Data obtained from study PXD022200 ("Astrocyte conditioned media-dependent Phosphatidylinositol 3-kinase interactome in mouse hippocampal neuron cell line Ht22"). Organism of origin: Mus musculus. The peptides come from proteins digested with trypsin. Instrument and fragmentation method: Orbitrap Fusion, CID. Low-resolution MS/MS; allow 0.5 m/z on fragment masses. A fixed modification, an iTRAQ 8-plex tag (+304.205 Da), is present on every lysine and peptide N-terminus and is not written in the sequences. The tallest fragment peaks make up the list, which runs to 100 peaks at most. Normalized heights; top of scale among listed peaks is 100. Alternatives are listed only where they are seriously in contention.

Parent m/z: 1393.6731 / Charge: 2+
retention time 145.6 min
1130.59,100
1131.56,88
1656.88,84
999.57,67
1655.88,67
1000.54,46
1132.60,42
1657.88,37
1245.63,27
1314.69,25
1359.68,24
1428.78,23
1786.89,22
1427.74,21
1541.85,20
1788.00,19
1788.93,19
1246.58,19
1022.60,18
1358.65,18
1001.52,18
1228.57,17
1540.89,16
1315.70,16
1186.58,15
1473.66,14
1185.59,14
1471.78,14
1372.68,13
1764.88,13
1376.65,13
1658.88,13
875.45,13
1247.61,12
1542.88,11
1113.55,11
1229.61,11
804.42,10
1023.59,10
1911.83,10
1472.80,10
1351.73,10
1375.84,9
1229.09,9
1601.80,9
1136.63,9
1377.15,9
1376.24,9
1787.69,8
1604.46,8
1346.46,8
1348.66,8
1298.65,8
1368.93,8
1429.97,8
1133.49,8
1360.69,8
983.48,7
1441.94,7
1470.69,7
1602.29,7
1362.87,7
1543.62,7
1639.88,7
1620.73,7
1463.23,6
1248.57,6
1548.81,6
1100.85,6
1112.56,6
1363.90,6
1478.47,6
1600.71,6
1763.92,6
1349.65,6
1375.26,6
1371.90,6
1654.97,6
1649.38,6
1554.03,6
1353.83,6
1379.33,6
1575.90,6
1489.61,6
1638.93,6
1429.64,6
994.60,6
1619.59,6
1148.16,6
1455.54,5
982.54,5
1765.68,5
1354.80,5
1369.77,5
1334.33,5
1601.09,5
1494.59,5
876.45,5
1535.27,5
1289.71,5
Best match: EQQNAFYEILN[Deamidated]MPNLN[Deamidated]EEQR
Probability correct: 35%
Next best: EQQNAFYEILN[Deamidated]MPNLNEEQ[Deamidated]R (25%); EQQNAFYEILN[Deamidated]MPN[Deamidated]LNEEQR (15%); EQQNAFYEILN[Deamidated]MPNLNEEQR as its M+1 isotope (15%)
Fragment assignments (first sequence):
m/z 1656.88: b11 isotope
m/z 1655.88: b11
m/z 1000.54: y8
m/z 1314.69: b8
m/z 1359.68: y11
m/z 1428.78: b9 isotope
m/z 1786.89: b12
m/z 1427.74: b9
m/z 1246.58: y10
m/z 1022.60: b6
m/z 1001.52: y8 isotope
m/z 1228.57: y10-H2O
m/z 1540.89: b10
m/z 1315.70: b8 isotope
m/z 1185.59: b7
m/z 1764.88: y14
m/z 875.45: b5
m/z 1247.61: y10 isotope
m/z 804.42: b4
m/z 1023.59: b6 isotope
m/z 1911.83: y15
m/z 1472.80: y12
m/z 1601.80: y13
m/z 1787.69: b12 isotope
m/z 1360.69: y11 isotope
m/z 1639.88: b11-NH3 isotope
m/z 1638.93: b11-NH3
m/z 994.60: a6
m/z 982.54: y8-H2O
m/z 1765.68: y14 isotope
m/z 876.45: b5 isotope